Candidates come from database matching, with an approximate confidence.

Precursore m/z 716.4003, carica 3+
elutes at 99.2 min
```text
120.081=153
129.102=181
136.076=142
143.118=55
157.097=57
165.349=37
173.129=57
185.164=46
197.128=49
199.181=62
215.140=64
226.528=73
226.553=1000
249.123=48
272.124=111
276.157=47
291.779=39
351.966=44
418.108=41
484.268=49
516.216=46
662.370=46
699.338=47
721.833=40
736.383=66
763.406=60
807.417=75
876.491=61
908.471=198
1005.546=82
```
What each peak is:
662.370 y5
763.406 y6 +T
876.491 y7 +L
1005.546 y8 +E
157.097 b2 +VG
129.102 a2
120.081 Imm-F
136.076 Imm-Y
Top hit: VGGQVVASAFLIELTYLNPR
Match confidence: 90%
Modifications: none | Elemental formula: C99H159N25O28 | Theoretical neutral mass: 2146.1786 Da | Intensity explained: 25% | Cleavages seen: 5 of 19 | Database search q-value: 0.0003 | Order not fixed by the main ion series: V1-G2, G3-I12, Y16-R20

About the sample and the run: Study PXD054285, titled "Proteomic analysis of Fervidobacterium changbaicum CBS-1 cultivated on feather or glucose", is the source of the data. Origin (species): Fervidobacterium changbaicum. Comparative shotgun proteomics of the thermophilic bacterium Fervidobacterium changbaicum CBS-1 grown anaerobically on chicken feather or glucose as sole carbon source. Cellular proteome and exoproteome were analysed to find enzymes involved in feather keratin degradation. Recorded for this sample: strain: CBS-1; genome: CP026721. Digestion was done with trypsin. Which instrument? Orbitrap Exploris 480.